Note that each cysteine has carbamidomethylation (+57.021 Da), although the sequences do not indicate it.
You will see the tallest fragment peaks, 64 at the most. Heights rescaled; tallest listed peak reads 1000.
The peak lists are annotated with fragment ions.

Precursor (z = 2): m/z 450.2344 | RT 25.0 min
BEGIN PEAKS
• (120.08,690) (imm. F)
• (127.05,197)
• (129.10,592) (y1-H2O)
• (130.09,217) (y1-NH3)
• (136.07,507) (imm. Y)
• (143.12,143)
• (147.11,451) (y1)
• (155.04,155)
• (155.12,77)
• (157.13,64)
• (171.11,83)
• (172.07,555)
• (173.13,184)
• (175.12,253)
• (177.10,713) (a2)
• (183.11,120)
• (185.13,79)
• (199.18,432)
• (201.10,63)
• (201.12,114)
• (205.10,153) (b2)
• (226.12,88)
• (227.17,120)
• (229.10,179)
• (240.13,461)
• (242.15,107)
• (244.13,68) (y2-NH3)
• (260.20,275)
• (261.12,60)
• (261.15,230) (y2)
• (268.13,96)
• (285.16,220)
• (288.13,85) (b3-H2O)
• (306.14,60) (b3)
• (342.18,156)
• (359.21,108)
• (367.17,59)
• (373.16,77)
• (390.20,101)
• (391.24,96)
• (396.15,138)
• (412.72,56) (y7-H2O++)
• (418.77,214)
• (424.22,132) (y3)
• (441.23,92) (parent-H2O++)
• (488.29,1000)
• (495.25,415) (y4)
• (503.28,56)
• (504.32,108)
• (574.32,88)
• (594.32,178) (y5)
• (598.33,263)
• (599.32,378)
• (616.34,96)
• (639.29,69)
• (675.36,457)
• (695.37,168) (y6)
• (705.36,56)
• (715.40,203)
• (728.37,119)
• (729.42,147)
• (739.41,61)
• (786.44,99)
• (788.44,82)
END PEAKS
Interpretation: GFTVAYNK (99%)
Mods: none | Elemental formula: C42H62N10O12 | Calculated mass: 898.4549 Da | Precursor error: -0.7 ppm | Explained intensity: 37% | Cleavages seen: 6 of 7 | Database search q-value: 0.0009 | Source protein: Snurportin-1 (CELE_F23F1.5, O17066) | Location: 136-143 | Observed mass: 898.454 Da

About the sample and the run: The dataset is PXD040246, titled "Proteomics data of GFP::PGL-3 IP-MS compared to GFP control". The sample under study is from Caenorhabditis elegans. Recorded for this sample: material: embryos; treatment: heat stress (26 °C); extract: GFP-Trap immunoprecipitation. The digest was prepared with trypsin. The instrument in this experiment was Orbitrap Exploris 480; ions were fragmented by HCD.